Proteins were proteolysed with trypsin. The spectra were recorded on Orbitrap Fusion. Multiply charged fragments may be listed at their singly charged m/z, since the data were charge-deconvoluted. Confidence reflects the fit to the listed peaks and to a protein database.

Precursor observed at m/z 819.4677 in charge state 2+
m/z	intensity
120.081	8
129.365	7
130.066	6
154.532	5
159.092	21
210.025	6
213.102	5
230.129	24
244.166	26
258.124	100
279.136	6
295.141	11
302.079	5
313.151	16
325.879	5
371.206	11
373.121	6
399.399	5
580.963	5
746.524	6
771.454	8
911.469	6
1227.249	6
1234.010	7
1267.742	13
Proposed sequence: WAIPSQIAVVTDIPK (90%)
Chemical formula: C77H124N18O21; Calculated monoisotopic mass: 1636.9188 Da; Mass error: +1.2 ppm; Explained intensity: 71%; Cleavages seen: 4 of 14; Measured neutral mass: 1636.921 Da; Stretches of unproven order: W1-A2, P4-A8, V9-I13, P14-K15
Peak labels:
imm W	159.09
a2	230.13
y2	244.17
b2	258.12
PSQ-H2O internal	295.14
PSQ internal	313.15
b3	371.21
y7	771.45
y12	1267.74